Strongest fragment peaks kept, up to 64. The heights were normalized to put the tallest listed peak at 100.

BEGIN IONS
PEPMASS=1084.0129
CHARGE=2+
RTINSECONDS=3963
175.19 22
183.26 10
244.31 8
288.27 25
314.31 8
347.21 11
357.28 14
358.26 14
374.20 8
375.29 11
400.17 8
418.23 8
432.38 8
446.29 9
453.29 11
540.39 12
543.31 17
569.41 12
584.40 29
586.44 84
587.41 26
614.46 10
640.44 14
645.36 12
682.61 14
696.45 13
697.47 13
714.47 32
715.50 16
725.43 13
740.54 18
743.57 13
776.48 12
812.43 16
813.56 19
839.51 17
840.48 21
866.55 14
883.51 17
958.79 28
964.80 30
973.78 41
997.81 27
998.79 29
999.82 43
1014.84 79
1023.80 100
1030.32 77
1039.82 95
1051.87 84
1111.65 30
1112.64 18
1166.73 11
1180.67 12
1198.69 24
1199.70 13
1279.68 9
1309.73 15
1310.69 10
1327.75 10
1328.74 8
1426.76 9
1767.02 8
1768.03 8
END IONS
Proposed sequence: ENRPDARSAMNKHNNEAGR
Confidence: highly likely
Modified residues: none; Theoretical neutral mass: 2166.0097 Da; Share of listed intensity explained: 18%; Cleavages seen: 7 of 18; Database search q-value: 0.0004; Observed mass: 2166.011 Da; Order not fixed by the main ion series: E1-N2, P4-R7, S8-A9, N11-N15, E16-G18
Assignments:
  175.19 y1
  244.31 b2
  400.17 b3
  432.38 y4
  584.40 a5
  839.51 b7
  997.81 b9
  1039.82 y9
  1111.65 b10-NH3
  1112.64 b10-NH3 iso1

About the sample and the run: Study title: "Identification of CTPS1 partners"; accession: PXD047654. The specimen is from Homo sapiens. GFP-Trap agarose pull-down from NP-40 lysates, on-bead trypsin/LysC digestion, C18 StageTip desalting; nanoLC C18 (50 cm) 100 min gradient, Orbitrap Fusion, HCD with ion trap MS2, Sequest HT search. Sample conditions: strain: HEK293T; material: cells; extract: GFP-Trap immunoprecipitate, on-bead tryptic digest. The peptides come from proteins digested with trypsin. Instrument: Orbitrap Fusion; fragmentation: HCD. Low-resolution MS/MS; allow 0.5 m/z on fragment masses.